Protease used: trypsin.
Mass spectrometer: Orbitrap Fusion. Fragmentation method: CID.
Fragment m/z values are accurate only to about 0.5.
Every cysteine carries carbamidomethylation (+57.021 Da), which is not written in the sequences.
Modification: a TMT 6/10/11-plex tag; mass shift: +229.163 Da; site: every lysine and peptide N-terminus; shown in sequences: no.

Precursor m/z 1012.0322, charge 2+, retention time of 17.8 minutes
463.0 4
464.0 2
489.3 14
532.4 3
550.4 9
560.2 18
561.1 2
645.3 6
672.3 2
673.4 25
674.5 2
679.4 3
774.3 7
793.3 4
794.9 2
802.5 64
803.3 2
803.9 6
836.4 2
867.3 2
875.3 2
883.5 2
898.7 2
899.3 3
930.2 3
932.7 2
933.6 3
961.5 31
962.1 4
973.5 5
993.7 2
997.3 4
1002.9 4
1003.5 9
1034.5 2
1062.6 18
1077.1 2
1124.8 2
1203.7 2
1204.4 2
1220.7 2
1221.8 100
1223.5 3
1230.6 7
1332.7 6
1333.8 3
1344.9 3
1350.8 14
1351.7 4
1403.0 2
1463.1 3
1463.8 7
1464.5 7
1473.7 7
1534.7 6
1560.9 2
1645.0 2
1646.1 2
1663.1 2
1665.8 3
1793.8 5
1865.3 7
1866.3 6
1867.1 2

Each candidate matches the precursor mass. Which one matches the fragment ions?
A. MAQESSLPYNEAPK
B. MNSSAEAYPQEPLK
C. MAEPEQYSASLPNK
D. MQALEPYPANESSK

Chosen: D (MQALEPYPANESSK). Compare the matched b and y ions: 5 for A, 3 for B, 3 for C and 21 for D.

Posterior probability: 99%
Peak annotations: 489.3: b(2), 550.4: y(3), 560.2: b(3), 561.1: b(3)+i, 645.3: a(4), 673.4: b(4), 674.5: b(4)+i, 679.4: y(4), 793.3: y(5), 802.5: b(5), 803.3: b(5)+i, 899.3: b(6), 961.5: y(7), 1034.5: a(7), 1062.6: b(7), 1203.7: y(9)-H2O, 1221.8: y(9), 1230.6: b(9), 1332.7: y(10)-H2O, 1333.8: y(10)-H2O+i, 1344.9: b(10), 1350.8: y(10), 1351.7: y(10)+i, 1463.8: y(11), 1473.7: b(11), 1534.7: y(12), 1560.9: b(12)